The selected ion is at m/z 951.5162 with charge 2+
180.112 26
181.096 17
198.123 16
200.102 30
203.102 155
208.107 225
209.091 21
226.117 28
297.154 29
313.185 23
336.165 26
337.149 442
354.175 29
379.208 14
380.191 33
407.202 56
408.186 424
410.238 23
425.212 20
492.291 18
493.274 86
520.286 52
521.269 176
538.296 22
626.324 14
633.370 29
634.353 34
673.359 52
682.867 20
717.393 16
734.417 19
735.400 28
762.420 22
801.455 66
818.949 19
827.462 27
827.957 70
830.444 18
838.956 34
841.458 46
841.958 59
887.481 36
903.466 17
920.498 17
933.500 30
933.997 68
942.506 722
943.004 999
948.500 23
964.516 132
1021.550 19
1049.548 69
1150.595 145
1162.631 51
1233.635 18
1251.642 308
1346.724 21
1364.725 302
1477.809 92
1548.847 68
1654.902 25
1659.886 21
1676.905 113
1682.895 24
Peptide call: QPQAIITWYKRGGSLPS
Probability correct: 99%
PTMs: none
Formula: C87H136N24O24
Calculated mass: 1901.0159 Da
Measured neutral mass: 1901.018 Da
Identified fragments: a2 at 198.123; internal QA at 200.102; y2 at 203.102; b2-H2O at 208.107; b2-NH3 at 209.091; b2 at 226.117; internal PQA at 297.154; internal QAI at 313.185; b3-H2O at 336.165; b3-NH3 at 337.149; b3 at 354.175; b4-H2O at 407.202; b4-NH3 at 408.186; internal PQAI at 410.238; b4 at 425.212; b5-H2O at 520.286; b5-NH3 at 521.269; b5 at 538.296; y11(2+) at 626.324; b6-H2O at 633.370; b6-NH3 at 634.353; y7 at 673.359; y12(2+) at 682.867; b7-H2O at 734.417; b7-NH3 at 735.400; y8 at 801.455; y15-NH3(2+) at 830.444; y15(2+) at 838.956; b15-H2O(2+) at 841.458; b15-NH3(2+) at 841.958; y16(2+) at 887.481; b8-H2O at 920.498; prec-H2O(2+) at 942.506; prec-NH3(2+) at 943.004; y9 at 964.516; y10 at 1150.595; y11-H2O at 1233.635; y11 at 1251.642; y12-H2O at 1346.724; y12 at 1364.725; y13 at 1477.809; y14 at 1548.847; y15-NH3 at 1659.886; y15 at 1676.905; b15-NH3 at 1682.895

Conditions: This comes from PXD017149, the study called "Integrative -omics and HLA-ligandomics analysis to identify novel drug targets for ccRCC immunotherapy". Species: Homo sapiens. The sample: material: tumor tissue; clinical group: clear cell renal cell carcinoma; extract: HLA class II peptides (Tü39 and L243 immunoprecipitation). Data were acquired on peptides that had not been treated with a protease. MS/MS on LTQ Orbitrap, fragmentation by HCD.